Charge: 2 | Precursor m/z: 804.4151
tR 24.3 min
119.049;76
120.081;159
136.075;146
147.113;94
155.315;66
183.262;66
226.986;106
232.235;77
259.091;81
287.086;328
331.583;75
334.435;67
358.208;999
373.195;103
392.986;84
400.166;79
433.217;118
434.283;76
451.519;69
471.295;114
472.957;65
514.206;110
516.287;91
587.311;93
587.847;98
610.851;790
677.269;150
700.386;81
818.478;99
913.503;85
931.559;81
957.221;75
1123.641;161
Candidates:
* (+42.01)-DELNYLAYIIPGGK: 0.85
Calculated mass: 1606.8243 Da | Precursor error: -5.4 ppm | Bond coverage: 8 of 13 | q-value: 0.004 | Source protein: Conditioned medium factor receptor 1 (cmfB, Q9U641) | Species: Dictyostelium discoideum | Measured neutral mass: 1606.816 Da
Identified fragments: 136.075 (immonium Y) | 147.113 (y1) | 259.091 (a2) | 287.086 (b2) | 358.208 (y4) | 400.166 (b3) | 471.295 (y5) | 514.206 (b4) | 677.269 (b5) | 818.478 (y8) | 931.559 (y9)

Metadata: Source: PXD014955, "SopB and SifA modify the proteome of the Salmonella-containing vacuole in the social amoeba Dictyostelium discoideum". Species listed for the study: Dictyostelium discoideum and Salmonella enterica subsp. enterica serovar Typhimurium str. 14028S. The digesting enzyme was trypsin. Fragmentation was carried out by HCD, with Q Exactive as the instrument.